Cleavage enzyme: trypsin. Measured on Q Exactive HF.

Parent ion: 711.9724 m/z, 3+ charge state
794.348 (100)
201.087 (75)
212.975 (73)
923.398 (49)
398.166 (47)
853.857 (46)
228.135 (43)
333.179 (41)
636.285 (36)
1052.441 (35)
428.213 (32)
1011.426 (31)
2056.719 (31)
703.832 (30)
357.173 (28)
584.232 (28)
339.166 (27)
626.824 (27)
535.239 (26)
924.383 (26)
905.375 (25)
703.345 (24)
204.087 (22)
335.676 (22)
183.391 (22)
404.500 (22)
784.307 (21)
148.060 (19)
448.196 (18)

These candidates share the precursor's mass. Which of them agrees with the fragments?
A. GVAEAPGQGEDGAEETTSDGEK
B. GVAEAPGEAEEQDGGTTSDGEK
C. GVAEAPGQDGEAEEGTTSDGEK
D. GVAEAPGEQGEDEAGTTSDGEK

Option C. The counts of b and y ions that match are 9 for A, 9 for B, 12 for C and 9 for D.

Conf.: almost certain, 99%
Peak labels: {"333.179": "y3", "448.196": "y4", "535.239": "y5", "636.285": "y6", "794.348": "y8", "923.398": "y9", "1052.441": "y10", "853.857": "y17^2", "228.135": "b3", "357.173": "b4", "428.213": "b5", "1011.426": "b11", "905.375": "y9-18", "339.166": "b4-18", "201.087": "AE internal", "398.166": "PGQD internal", "584.232": "PGQDGE internal"}